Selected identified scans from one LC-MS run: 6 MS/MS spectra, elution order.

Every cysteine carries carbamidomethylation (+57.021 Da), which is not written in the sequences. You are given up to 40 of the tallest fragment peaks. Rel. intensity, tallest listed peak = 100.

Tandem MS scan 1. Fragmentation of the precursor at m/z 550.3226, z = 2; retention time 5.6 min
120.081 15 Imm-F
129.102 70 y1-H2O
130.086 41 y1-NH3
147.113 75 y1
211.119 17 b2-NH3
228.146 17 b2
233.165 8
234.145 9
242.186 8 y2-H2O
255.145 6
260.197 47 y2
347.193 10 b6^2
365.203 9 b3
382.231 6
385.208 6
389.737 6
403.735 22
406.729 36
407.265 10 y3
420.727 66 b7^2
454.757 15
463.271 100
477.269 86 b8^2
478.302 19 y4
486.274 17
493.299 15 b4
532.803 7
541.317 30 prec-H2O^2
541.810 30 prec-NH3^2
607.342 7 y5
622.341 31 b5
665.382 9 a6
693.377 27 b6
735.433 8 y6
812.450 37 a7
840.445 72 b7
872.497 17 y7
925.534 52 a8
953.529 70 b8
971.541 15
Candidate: ARHKEAFLK (almost certain, 99%)
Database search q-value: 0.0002 | Order taken from the database: A1-R2

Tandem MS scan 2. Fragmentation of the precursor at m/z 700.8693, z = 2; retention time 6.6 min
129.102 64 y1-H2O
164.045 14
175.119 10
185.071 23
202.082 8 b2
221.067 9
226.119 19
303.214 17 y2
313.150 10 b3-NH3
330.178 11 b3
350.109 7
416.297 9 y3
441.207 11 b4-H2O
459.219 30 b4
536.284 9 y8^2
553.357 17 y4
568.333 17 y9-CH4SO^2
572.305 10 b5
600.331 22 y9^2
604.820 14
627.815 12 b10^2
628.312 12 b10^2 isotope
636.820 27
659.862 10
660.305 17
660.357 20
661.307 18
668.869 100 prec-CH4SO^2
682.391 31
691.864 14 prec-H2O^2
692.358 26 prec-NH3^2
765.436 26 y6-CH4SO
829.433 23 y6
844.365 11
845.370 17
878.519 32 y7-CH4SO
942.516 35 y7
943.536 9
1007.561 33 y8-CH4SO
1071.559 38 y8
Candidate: SNKEIM(+15.99)EHIRK (almost certain, 99%)
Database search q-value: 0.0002 | Order taken from the database: S1-N2, M6-E7

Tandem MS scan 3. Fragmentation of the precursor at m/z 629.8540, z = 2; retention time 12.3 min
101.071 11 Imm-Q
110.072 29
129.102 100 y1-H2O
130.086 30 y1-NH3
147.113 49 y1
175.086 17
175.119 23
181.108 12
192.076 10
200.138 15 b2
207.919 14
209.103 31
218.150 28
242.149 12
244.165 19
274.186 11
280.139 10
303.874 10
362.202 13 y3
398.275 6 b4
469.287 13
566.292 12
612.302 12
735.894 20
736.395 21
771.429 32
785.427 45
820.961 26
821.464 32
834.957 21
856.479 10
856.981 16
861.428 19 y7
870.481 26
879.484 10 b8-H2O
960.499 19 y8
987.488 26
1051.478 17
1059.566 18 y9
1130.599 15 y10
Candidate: KAVVQEEISQK (almost certain, 99%)
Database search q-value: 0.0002 | Order taken from the database: Q5-I8, S9-Q10

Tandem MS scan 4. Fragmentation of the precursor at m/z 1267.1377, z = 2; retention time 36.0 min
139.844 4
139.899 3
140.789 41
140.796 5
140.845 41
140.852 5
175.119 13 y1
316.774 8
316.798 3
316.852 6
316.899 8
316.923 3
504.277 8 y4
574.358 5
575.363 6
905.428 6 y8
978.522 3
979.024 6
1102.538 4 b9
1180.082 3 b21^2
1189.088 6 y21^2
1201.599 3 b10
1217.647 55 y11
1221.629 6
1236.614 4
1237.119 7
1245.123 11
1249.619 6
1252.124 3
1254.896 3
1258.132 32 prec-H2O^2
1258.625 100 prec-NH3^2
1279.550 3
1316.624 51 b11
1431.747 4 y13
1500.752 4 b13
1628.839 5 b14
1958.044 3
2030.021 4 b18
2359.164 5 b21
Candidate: RQVQSLTCEVDALKGTNESLER (highly likely, 90%)
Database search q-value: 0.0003 | Order taken from the database: Q2-E9, A12-L13, G15-E18, S19-E21

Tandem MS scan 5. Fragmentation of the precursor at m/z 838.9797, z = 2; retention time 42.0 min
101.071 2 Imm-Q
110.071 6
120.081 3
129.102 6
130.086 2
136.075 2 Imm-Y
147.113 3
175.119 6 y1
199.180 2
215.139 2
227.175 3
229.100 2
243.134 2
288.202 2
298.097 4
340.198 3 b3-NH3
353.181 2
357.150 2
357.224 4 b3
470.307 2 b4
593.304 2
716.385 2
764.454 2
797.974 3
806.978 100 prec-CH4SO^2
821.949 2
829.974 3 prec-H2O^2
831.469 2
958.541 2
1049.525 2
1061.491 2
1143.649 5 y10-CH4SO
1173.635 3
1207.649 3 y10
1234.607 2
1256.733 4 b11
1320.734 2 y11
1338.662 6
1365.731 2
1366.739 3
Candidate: ISRLPAYLTIQM(+15.99)VR (highly likely, 90%)
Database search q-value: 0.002 | Order taken from the database: I1-R3, P5-Q11, M12-V13

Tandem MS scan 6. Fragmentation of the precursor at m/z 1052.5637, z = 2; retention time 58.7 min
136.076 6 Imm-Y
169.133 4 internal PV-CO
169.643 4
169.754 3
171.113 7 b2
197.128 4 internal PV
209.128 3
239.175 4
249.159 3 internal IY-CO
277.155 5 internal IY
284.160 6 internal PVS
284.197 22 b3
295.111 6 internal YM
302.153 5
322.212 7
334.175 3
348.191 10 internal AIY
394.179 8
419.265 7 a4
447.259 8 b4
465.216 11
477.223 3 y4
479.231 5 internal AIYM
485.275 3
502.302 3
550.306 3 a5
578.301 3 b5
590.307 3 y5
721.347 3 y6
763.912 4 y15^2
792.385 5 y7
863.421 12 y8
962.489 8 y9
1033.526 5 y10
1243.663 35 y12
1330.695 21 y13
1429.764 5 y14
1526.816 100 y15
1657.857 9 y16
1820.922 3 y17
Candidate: VAIYMPVSPLAVAAMLACAR (almost certain, 99%)
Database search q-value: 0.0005 | Order taken from the database: V1-A2, P9-L10, A17-R20

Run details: In terms of species, the sample is from Homo sapiens. Sample details: material: right atrium biopsy; clinical group: mitral valve regurgitation; fraction: 7. The protein sample was treated with trypsin for digestion. MS instrument: Q Exactive | fragmentation: HCD.